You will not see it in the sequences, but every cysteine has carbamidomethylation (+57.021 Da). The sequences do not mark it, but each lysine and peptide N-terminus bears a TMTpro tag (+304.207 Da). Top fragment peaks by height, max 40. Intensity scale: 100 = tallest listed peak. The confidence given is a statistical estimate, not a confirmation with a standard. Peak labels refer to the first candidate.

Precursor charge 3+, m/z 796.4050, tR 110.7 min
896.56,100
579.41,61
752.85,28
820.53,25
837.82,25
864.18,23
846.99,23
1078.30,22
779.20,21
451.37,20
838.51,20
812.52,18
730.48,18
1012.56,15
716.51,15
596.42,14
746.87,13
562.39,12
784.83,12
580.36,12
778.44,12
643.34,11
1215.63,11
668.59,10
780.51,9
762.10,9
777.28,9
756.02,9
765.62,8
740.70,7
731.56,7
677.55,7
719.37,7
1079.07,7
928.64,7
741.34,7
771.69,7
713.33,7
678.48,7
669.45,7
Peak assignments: y6 = 643.34, y7 +S = 730.48, b4 = 780.51, b16^2 = 1078.30, b11-H2O^2 = 820.53, b12-H2O^2 = 864.18, b15-H2O^2 = 1012.56, y7+i = 731.56
Peptide call: FEQAFYTYDTSSPSILTL
How sure: 60%
Could also be: other (40%)
Neutral mass: 2386.193 Da

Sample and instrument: Sample organism: Homo sapiens. The study tested whether extending the post-mortem interval from 12 to 18 hours changes transcript and protein abundance in human donor retinas. Paired eyes from 7 donors were used: the right eye retina was preserved at 12 hours and the left eye at 18 hours. Proteins were measured by TMTpro 16-plex quantitative proteomics, with all samples in one multiplex split into high-pH fractions. Retina punches were lysed in SDS/TEAB by bead beating and sonication, then S-Trap trypsin digested and TMTpro 16-plex labelled. The mixture was split into 20 online high-pH fractions, then run on low-pH 140-min RP LC on an Orbitrap Eclipse with SPS-MS3. Sample details: material: retina (macular punch inferior to fovea); mixed in multiplex: post-mortem interval 12 h and 18 h, 7 donors; fraction: high pH fraction 28% acetonitrile. The digesting enzyme was trypsin. For these measurements the instrument was Orbitrap Eclipse and fragmentation was done by CID. Fragment masses are of low resolution, good to about 0.5 m/z.